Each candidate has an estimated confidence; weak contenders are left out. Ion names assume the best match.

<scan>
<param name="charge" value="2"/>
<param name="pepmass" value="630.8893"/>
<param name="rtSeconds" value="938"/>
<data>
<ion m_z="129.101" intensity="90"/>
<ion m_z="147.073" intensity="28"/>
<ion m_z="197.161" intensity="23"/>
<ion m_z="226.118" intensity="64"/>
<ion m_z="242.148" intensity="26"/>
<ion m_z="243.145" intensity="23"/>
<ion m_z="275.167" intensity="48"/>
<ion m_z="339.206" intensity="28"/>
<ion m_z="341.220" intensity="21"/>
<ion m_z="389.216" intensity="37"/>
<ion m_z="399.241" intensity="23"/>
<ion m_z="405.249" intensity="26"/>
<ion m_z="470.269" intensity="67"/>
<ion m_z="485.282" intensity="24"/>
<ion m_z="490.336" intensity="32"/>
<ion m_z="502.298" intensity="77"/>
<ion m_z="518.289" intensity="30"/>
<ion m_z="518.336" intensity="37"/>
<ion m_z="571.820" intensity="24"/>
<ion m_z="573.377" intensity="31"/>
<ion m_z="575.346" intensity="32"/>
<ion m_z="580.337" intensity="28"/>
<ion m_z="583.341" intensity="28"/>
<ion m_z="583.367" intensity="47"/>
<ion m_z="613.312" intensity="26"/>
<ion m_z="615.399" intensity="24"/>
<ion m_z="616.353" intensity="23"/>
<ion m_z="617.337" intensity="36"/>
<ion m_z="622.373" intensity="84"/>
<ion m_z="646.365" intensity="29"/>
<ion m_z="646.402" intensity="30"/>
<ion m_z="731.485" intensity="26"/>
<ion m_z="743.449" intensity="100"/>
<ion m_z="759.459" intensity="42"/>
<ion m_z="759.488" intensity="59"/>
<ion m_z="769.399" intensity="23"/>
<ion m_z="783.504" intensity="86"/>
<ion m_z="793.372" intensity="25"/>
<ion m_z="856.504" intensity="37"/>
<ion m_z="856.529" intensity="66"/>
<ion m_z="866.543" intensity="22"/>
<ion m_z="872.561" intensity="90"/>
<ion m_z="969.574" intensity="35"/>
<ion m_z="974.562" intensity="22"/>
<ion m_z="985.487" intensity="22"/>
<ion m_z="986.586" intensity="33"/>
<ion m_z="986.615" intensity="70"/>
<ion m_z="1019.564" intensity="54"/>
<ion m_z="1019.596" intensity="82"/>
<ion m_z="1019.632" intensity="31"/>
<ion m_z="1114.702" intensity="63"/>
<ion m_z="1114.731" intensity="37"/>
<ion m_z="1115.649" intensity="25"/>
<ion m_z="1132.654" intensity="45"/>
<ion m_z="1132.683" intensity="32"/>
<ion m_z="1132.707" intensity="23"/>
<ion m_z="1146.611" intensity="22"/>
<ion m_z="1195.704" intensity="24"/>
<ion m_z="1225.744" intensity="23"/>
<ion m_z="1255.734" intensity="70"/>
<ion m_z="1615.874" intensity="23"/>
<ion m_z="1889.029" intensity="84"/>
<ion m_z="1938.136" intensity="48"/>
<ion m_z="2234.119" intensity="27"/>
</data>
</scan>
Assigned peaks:
275.167,y2 +KQ
389.216,y3 +N
502.298,y4 +L
743.449,y7 +GAI
856.529,y8 +L
1019.596,y9 +Y
1132.683,y10 +L
405.249,b3 +KLY
518.336,b4 +L
575.346,b5 +G
646.402,b6 +A
759.488,b7 +I
872.561,b8 +L
986.615,b9 +N
1114.702,b10 +K
1115.649,y10-NH3
969.574,b9-NH3
731.485,a7
622.373,p-NH3 2+
341.220,int. ILN
Rank 1: KLYLGAILNKQ
Confidence: 99%
Runners-up: none
Modifications: none | Elemental formula: C59H101N15O15 | Precursor mass error: +3.1 ppm | Intensity explained: 40% | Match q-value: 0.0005

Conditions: The digest was prepared with trypsin. MS instrument: Q Exactive HF.